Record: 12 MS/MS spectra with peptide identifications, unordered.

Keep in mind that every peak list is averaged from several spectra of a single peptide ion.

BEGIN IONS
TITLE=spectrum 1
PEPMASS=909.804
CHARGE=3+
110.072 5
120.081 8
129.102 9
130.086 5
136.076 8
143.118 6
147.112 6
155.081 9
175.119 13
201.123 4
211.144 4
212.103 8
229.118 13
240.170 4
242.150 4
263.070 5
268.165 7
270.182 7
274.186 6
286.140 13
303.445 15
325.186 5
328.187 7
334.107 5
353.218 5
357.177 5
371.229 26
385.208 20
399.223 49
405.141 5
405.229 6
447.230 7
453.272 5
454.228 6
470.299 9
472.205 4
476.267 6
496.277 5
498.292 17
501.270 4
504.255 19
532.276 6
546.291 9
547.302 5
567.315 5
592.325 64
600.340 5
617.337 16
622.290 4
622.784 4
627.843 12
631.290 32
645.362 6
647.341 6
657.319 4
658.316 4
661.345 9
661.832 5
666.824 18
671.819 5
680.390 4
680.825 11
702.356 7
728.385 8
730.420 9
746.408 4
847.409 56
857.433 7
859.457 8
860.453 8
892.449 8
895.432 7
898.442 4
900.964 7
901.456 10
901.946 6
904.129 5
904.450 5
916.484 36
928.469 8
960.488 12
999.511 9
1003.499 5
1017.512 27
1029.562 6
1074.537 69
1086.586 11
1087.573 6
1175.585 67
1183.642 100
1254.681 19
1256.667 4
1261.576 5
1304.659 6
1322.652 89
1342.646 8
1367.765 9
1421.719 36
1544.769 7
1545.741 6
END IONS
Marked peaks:
ion	m/z
y1	175.12
internal VAA	242.15
internal PGI	268.17
internal PGIG	325.19
internal DVL	328.19
internal AM[Oxidation]D	334.11
b3	357.18
internal DVLA	399.22
internal AAM[Oxidation]D	405.14
y4	447.23
internal PGIGE	454.23
b4	472.21
y5	504.26
internal PGIGEI	567.32
y12++	592.33
y6	617.34
b12-H2O++	622.29
b12-H2O++ iso1	622.78
y13++	627.84
b12++	631.29
b6	657.32
b13-H2O++	671.82
b13++	680.83
y7	730.42
b8	857.43
y8	859.46
y8 iso1	860.45
precursor-NH3+++	904.13
precursor-NH3+++ iso1	904.45
y9	916.48
b9	928.47
b10	999.51
y10	1029.56
y11	1086.59
y11 iso1	1087.57
y12	1183.64
y13	1254.68
b12	1261.58
y14	1367.77
b15	1544.77
Candidate peptides:
* LNEDGKTVAAM[Oxidation]DVLAPGIGEIIGGSQR	secure, 99%
Modifications: oxidation on M11; Calculated monoisotopic mass: 2726.3909 Da; Bonds covered: 19 of 26; Taxon: Escherichia coli; Stretches of unproven order: L1-E3, G5-K6, T7-V8, M11-D12, G24-Q26

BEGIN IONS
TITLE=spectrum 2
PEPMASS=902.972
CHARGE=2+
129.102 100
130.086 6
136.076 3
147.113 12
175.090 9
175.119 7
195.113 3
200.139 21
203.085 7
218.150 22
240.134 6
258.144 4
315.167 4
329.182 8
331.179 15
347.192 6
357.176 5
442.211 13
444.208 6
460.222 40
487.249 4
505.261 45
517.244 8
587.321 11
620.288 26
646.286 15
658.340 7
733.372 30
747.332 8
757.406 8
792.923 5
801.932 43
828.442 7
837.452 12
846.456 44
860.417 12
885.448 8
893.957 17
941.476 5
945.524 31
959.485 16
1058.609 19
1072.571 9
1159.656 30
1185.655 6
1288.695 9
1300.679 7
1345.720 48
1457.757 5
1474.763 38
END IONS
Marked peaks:
ion	m/z
y1-H2O	129.10
y1-NH3	130.09
y1	147.11
a2	175.09
y2-H2O	200.14
b2	203.09
y2	218.15
internal KE-H2O	240.13
internal KE	258.14
internal KEG	315.17
y3-H2O	329.18
b3	331.18
y3	347.19
b4-H2O	442.21
internal KEGE	444.21
b4	460.22
y5-H2O	487.25
y5	505.26
b5	517.24
y6	620.29
b6	646.29
y7	733.37
b7	747.33
y15-H2O++	792.92
y15++	801.93
y8-H2O	828.44
y16++	837.45
y8	846.46
b8	860.42
precursor-H2O++	893.96
b9-H2O	941.48
y9	945.52
b9	959.49
y10	1058.61
b10	1072.57
y11	1159.66
b11	1185.66
y12	1288.70
b12	1300.68
y13	1345.72
y14	1474.76
Candidate peptides:
* MAKEGETLVLLDGTEAK	secure, 99%
Modifications: none; Calculated monoisotopic mass: 1803.9288 Da; Bonds covered: 15 of 16; Taxon: Escherichia coli; Stretches of unproven order: G13-T14

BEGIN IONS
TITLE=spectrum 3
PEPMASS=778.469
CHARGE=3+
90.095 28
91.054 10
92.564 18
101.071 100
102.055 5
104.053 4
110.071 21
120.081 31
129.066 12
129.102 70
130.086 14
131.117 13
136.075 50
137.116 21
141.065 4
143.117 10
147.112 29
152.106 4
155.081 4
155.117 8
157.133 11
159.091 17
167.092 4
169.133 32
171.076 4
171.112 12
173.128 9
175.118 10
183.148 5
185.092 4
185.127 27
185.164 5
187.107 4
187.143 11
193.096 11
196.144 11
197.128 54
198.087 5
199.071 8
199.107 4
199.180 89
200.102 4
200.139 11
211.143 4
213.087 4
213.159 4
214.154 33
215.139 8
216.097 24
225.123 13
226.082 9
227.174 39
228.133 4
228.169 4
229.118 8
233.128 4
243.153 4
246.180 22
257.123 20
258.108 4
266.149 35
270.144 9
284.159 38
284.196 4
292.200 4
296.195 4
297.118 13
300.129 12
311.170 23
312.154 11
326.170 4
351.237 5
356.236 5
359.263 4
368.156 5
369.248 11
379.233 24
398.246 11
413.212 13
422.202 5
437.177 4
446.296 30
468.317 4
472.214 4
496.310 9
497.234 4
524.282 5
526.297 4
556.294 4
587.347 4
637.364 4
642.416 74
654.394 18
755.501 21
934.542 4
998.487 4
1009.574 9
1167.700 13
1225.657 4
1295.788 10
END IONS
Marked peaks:
ion	m/z
Q immonium	101.07
y1-H2O	129.10
y1-NH3	130.09
y1	147.11
a2	199.18
y4-NH3++	215.14
b2	227.17
y2-H2O	228.17
y2	246.18
internal GQA	257.12
internal PVS-H2O	266.15
internal PVS	284.16
internal GNQ	300.13
y3	359.26
y7-H2O++	369.25
internal GNQL	413.21
y4	446.30
b4	468.32
internal PVSLV	496.31
y6	642.42
y7	755.50
y11	1167.70
y12	1295.79
Candidate peptides:
* LLQLSQGQAVKGNQLLPVSLVK	probable, 90%
Modifications: none; Calculated monoisotopic mass: 2332.3842 Da; Bonds covered: 10 of 21; Taxon: Escherichia coli; Stretches of unproven order: Q3-L4, S5-V10, G12-L15, P17-V18

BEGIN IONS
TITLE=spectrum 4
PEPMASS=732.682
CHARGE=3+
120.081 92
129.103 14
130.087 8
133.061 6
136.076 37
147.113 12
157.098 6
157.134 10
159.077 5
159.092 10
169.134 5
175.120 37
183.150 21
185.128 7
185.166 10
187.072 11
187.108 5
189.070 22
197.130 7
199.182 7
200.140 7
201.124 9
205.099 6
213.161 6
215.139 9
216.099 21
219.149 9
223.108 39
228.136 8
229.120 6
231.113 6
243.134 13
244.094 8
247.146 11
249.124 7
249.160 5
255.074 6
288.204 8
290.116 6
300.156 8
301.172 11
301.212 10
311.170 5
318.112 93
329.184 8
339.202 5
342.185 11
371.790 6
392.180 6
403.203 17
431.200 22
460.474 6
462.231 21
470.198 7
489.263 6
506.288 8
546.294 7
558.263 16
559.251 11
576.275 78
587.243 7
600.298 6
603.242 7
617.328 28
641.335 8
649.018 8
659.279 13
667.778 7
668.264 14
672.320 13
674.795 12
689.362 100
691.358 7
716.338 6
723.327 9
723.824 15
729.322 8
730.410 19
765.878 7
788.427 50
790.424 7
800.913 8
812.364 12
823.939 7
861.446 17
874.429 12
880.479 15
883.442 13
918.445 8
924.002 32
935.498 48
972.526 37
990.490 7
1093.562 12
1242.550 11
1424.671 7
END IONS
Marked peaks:
ion	m/z
F immonium	120.08
internal GT	159.08
y1	175.12
internal VI-CO	185.17
internal GE	187.07
b2	189.07
internal IN-CO	200.14
internal VI	213.16
internal EI-CO	215.14
internal FV-CO	219.15
y4-NH3++	223.11
internal IN	228.14
internal TF-H2O	231.11
internal EI	243.13
internal FV	247.15
internal TF	249.12
a3	290.12
internal GEI	300.16
b3	318.11
internal PLM	342.19
a4	403.20
b4	431.20
y4	462.23
y5-H2O	558.26
y5-NH3	559.25
y5	576.28
b6	641.34
y6	689.36
y7	788.43
y16-H2O++	874.43
y8	935.50
y10	1093.56
y13	1424.67
Candidate peptides:
* MGEIPLMTDN[Deamidated]GTFVINGTER	secure, 99%
Modifications: deamidation on N10; Calculated monoisotopic mass: 2195.0239 Da; Bonds covered: 12 of 19; Taxon: Escherichia coli; Stretches of unproven order: M1-G2, P5-L6, T8-N10, G11-T12, G17-E19

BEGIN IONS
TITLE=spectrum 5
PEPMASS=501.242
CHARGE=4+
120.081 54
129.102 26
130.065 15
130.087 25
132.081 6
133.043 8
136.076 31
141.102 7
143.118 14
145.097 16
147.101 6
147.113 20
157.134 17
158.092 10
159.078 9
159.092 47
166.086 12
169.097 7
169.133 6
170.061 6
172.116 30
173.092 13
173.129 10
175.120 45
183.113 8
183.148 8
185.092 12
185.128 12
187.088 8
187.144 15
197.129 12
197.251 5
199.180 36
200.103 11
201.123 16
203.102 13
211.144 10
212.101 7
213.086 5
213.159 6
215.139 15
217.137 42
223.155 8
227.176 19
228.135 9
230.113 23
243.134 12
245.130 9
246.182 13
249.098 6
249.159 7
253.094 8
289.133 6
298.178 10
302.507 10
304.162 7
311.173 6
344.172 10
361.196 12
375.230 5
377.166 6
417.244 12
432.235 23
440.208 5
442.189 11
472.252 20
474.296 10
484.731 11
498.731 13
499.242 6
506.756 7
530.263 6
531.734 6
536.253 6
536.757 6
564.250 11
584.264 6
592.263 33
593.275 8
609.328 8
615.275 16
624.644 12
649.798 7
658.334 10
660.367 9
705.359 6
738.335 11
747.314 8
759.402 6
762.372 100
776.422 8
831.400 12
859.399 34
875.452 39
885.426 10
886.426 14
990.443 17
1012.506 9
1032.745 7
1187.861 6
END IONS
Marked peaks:
ion	m/z
C(cam) immonium	133.04
y1-NH3	158.09
W immonium	159.09
y1	175.12
a2	217.14
b2	245.13
y2-NH3	344.17
y2	361.20
y3	432.24
y14++++	440.21
b4-NH3	499.24
y8++	506.76
b9++	564.25
y4	592.26
y4 iso1	593.28
y5	705.36
y6	762.37
y7	875.45
b8	990.44
y8	1012.51
Candidate peptides:
* MLDRDDMIHIGIC[Carbamidomethyl]AWR	secure, 99%
Modifications: carbamidomethylation on C13; Calculated monoisotopic mass: 2000.9383 Da; Bonds covered: 9 of 15; Taxon: Escherichia coli; Stretches of unproven order: M1-L2, D3-I8

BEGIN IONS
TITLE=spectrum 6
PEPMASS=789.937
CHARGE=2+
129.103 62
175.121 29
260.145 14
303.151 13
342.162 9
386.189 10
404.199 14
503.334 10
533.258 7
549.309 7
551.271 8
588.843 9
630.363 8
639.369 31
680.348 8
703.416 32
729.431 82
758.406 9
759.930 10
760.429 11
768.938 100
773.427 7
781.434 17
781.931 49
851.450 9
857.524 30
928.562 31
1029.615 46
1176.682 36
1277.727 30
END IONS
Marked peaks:
ion	m/z
y1	175.12
y4	503.33
y10++	588.84
y11-H2O++	630.36
y11++	639.37
y12++	703.42
y6	729.43
precursor-NH3++	781.43
y7	857.52
y8	928.56
y9	1029.62
y10	1176.68
y11	1277.73
Candidate peptides:
* [Acetyl]-MKTFTAKPETVKR	secure, 99%
Modifications: acetylation on the N-terminus; Calculated monoisotopic mass: 1577.8599 Da; Bonds covered: 9 of 12; Taxon: Escherichia coli; Stretches of unproven order: P8-E9, T10-K12

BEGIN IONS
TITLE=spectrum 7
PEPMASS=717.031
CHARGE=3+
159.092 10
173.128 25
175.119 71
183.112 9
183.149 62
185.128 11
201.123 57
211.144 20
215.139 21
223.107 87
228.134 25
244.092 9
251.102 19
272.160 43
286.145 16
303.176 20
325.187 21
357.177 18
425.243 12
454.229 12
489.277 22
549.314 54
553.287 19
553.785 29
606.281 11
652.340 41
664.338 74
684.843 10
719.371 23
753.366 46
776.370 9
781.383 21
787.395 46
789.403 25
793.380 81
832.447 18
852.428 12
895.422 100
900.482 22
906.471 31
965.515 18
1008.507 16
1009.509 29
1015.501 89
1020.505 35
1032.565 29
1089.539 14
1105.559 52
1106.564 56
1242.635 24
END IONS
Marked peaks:
ion	m/z
a2	173.13
y1	175.12
b2-H2O	183.11
b2	201.12
y2-NH3	286.15
y2	303.18
y4	549.31
y5	664.34
b7	787.40
y6	793.38
b8	900.48
y7	906.47
b9	1015.50
Candidate peptides:
* LSSRIDDIDLN[Deamidated]LEDFVQR	secure, 99%
Modifications: deamidation on N11; Calculated monoisotopic mass: 2148.0699 Da; Bonds covered: 10 of 17; Taxon: Escherichia coli; Stretches of unproven order: L1-S2, S3-D7, L10-N11, F15-V16

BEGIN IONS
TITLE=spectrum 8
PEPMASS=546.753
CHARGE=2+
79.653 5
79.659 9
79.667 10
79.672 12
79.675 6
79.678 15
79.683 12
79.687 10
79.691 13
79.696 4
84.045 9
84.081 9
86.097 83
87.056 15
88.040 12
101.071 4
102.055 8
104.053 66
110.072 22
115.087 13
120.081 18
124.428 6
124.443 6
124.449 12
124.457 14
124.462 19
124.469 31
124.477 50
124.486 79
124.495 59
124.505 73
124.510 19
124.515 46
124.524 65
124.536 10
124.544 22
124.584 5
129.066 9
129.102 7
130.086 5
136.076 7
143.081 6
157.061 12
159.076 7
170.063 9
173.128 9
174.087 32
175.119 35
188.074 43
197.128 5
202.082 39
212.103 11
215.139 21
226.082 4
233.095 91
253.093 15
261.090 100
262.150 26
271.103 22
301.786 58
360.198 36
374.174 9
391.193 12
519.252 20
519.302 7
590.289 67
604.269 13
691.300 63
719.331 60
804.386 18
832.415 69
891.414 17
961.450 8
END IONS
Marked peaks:
ion	m/z
E-H2O immonium	84.05
L/I immonium	86.10
Q immonium	101.07
E immonium	102.06
M immonium	104.05
y1	175.12
a2	233.10
b2	261.09
y2	262.15
b3	374.17
y3	391.19
y4	519.25
y5	590.29
y6	719.33
y7	832.42
y8	961.45
Candidate peptides:
* MELEAQESR	secure, 99%
Modifications: none; Calculated monoisotopic mass: 1091.4917 Da; Bonds covered: 8 of 8; Taxon: Escherichia coli; Stretches of unproven order: none

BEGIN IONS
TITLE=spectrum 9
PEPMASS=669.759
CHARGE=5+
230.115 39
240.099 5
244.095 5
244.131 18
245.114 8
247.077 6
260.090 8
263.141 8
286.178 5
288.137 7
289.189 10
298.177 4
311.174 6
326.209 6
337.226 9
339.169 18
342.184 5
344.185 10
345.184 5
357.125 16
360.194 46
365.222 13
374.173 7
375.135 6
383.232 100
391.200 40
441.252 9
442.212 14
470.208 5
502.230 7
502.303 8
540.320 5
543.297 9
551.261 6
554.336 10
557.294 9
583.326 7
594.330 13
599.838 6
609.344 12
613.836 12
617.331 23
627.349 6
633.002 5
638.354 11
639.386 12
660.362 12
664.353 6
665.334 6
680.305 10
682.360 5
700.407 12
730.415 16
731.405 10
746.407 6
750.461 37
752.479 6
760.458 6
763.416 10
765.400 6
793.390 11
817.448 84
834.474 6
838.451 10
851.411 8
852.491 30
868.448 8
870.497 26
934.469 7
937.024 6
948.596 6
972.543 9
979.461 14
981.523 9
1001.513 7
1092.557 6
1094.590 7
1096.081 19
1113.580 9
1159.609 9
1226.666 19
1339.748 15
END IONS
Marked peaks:
ion	m/z
b2	247.08
y3	289.19
internal PLS	298.18
b3-H2O	357.13
b3	375.14
y5	502.30
b10++	557.29
b11++	613.84
y6	617.33
y7	730.42
b13++	763.42
y8	817.45
b8-NH3	868.45
b17++	981.52
b10	1113.58
b20++	1159.61
b11	1226.67
b12	1339.75
Candidate peptides:
* MDQAGIIRDLLIWLEGHLDQPLSLDNVAAK	probable, 90%
Modifications: none; Calculated monoisotopic mass: 3343.7598 Da; Bonds covered: 13 of 29; Taxon: Escherichia coli; Stretches of unproven order: M1-D2, A4-L10, L14-H17, L18-Q20, P21-L22, N26-V27, A28-K30

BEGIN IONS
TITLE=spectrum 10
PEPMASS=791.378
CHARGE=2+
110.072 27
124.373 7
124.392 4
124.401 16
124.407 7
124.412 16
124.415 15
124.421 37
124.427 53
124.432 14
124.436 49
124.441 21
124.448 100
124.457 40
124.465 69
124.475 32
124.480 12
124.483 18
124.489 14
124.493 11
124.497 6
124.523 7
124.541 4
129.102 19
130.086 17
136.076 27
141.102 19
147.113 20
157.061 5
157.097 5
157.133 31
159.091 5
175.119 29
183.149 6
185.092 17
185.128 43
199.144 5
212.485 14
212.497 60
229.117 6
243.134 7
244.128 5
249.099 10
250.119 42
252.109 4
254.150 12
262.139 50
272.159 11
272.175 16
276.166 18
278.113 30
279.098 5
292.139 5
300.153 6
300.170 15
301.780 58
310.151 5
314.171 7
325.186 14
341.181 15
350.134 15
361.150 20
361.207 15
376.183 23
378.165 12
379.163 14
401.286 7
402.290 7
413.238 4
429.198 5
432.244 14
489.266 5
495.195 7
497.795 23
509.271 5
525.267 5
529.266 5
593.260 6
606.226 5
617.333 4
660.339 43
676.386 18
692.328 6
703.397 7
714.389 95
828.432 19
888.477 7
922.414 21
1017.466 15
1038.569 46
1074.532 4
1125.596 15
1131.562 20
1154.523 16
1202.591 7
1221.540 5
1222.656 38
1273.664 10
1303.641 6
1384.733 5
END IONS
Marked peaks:
ion	m/z
H immonium	110.07
y1-H2O	129.10
y1-NH3	130.09
y1	147.11
W immonium	159.09
y2-H2O	244.13
y2	262.14
a2	272.18
b2	300.17
y3	361.21
y4	432.24
y6	660.34
b7	922.41
y9	1017.47
y10	1154.52
b10	1221.54
Candidate peptides:
* LWQHNQDPMAVDK	secure, 99%
Modifications: none; Calculated monoisotopic mass: 1580.7406 Da; Bonds covered: 8 of 12; Taxon: Escherichia coli; Stretches of unproven order: L1-W2, N5-D7, P8-M9

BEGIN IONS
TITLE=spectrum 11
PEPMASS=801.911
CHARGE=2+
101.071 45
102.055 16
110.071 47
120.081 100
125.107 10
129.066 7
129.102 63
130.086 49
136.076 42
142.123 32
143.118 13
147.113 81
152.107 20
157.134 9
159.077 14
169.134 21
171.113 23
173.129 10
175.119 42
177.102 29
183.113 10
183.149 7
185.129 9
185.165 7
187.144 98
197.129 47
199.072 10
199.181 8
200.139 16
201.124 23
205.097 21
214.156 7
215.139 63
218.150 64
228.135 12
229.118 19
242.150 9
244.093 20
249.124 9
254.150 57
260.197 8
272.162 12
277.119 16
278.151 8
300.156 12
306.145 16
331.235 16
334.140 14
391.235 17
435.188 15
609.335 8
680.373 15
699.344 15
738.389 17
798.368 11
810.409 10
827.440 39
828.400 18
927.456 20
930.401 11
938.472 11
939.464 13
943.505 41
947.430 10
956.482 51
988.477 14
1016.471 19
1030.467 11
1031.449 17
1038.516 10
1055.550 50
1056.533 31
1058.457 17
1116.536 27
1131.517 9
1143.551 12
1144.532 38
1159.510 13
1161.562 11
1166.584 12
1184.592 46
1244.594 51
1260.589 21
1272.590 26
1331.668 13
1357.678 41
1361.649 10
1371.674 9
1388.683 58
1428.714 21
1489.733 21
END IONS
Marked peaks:
ion	m/z
Q immonium	101.07
E immonium	102.06
F immonium	120.08
y1-H2O	129.10
y1-NH3	130.09
y1	147.11
internal LA-CO	157.13
internal TG	159.08
internal GF-CO	177.10
internal LA	185.13
a2	187.14
b2-H2O	197.13
y2-H2O	200.14
y2-NH3	201.12
internal GF	205.10
internal QL-CO	214.16
b2	215.14
y2	218.15
internal EV	229.12
internal QL	242.15
internal FE-CO	249.12
b3-H2O	254.15
b3	272.16
internal FE	277.12
internal TGF	306.15
y3	331.24
internal GFE	334.14
internal TGFE	435.19
b7	798.37
y8-H2O	938.47
y8-NH3	939.46
y8	956.48
a9	988.48
b9	1016.47
y9-NH3	1038.52
y9	1055.55
a10	1116.54
b10	1144.53
y10-H2O	1166.58
y10	1184.59
a11	1244.59
b11	1272.59
y11	1331.67
y12	1388.68
y13	1489.73
Candidate peptides:
* LTGFEVEFAQQLAK with a sodium ion in place of a proton (+21.982 Da) (unlocalised)	secure, 99%
Taxon: Escherichia coli

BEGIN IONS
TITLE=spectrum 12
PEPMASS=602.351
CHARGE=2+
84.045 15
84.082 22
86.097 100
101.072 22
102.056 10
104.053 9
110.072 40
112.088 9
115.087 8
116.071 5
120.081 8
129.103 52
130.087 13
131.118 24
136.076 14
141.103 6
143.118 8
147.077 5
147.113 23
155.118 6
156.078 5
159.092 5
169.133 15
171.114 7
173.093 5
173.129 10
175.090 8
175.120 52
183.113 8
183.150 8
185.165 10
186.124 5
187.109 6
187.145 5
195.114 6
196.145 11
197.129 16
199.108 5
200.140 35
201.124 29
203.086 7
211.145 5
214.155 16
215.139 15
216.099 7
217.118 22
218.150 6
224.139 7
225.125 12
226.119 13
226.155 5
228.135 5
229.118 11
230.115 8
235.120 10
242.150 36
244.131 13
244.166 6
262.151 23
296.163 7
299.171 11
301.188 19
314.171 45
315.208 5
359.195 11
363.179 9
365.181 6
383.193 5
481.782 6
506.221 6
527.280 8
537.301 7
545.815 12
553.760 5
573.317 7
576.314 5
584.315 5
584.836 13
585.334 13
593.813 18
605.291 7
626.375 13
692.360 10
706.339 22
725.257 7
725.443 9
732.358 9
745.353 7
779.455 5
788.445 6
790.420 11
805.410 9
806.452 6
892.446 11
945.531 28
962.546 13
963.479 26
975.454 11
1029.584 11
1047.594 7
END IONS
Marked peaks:
ion	m/z
Q-NH3 immonium	84.05
L/I immonium	86.10
Q immonium	101.07
R-NH3 immonium	112.09
Y immonium	136.08
y1	175.12
a2	214.16
b2-H2O	224.14
b2-NH3	225.13
b2	242.15
b3	299.17
y8++	481.78
y9-NH3++	537.30
y9++	545.82
y5-NH3	626.38
y6-NH3	725.44
y8-NH3	945.53
y8	962.55
b9	1029.58
Candidate peptides:
* LQGYVQALRR	probable, 90%
Modifications: none; Calculated monoisotopic mass: 1202.6884 Da; Bonds covered: 4 of 9; Taxon: Escherichia coli; Stretches of unproven order: Y4-R9

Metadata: The sample was taken from Escherichia coli. Peptides were fragmented with HCD.